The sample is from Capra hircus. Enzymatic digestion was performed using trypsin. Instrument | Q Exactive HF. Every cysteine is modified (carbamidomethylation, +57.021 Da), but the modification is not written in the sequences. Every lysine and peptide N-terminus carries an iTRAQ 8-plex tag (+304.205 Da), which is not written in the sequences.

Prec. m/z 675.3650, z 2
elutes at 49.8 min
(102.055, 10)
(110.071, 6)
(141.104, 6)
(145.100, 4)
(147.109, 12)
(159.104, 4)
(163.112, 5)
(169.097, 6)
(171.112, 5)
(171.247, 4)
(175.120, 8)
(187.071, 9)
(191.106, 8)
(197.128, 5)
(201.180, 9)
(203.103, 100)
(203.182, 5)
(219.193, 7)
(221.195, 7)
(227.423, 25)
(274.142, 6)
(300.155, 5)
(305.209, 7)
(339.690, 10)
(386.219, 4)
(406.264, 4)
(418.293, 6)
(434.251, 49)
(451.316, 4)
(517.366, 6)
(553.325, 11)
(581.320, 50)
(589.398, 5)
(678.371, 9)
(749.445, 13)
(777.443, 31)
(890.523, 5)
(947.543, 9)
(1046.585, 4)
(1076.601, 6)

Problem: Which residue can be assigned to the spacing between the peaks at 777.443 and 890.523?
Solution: A residue mass of 113.084, that of leucine or isoleucine (L/I), matches the observed gap of 113.080.

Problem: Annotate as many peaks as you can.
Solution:
  203.103 y2 +PS
  274.142 y3 +A
  434.251 b1 +E
  581.320 b2 +F
  678.371 b3 +P
  777.443 b4 +V
  890.523 b5 +L
  947.543 b6 +G
  1076.601 b7 +E
  406.264 a1
  553.325 a2
  749.445 a4
  169.097 int(AP)
  171.112 int(LG)
  187.071 int(GE)
  197.128 int(PV)
  300.155 int(LGE)
  102.055 E immonium
  305.209 cleaved tag

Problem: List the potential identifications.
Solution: EFPVLGEAPS
Confidence: firm